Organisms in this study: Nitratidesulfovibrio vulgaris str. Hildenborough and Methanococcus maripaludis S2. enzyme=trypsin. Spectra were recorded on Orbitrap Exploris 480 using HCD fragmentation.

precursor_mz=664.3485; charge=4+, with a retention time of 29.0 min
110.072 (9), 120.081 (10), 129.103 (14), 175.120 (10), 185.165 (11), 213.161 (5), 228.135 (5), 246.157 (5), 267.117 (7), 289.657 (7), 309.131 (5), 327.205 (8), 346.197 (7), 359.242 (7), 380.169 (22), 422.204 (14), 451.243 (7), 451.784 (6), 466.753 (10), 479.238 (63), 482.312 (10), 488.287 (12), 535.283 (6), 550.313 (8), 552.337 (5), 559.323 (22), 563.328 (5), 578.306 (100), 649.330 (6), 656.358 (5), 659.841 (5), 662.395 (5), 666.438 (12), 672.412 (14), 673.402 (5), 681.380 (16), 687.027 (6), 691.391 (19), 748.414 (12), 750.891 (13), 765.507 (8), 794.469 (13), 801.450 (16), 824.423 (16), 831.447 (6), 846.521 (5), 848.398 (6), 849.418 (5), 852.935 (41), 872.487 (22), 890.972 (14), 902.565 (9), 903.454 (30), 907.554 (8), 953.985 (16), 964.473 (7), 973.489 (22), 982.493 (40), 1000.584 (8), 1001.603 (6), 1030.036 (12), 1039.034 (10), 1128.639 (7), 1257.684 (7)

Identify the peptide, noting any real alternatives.
* HGNAVVIGTTGFNEEQKAELAELAR, almost certain, 99%

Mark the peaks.
y1 = 175.12 | y2 = 246.16 | y3 = 359.24 | y4 = 488.29 | y5 = 559.32 | y6 = 672.41 | y7 = 801.45 | y8 = 872.49 | y9 = 1000.58 | y10 = 1128.64 | y11 = 1257.68 | y13^2 = 750.89 | y14^2 = 824.42 | y15^2 = 852.94 | y16^2 = 903.45 | y17^2 = 953.99 | y18^2 = 982.49 | y19^2 = 1039.03 | b3 = 309.13 | b4 = 380.17 | b5 = 479.24 | b6 = 578.31 | b6^2 = 289.66 | b7 = 691.39 | b7^2 = 346.20 | b8 = 748.41 | y18-H2O^2 = 973.49 | y19-H2O^2 = 1030.04 | b9-H2O = 831.45 | b10-H2O^2 = 466.75 | a5 = 451.24 | a6 = 550.31 | p-H2O^4 = 659.84 | int(VI-CO) = 185.17 | int(VI) = 213.16 | imm. H = 110.07 | imm. F = 120.08

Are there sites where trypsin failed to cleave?
1 found, after K17.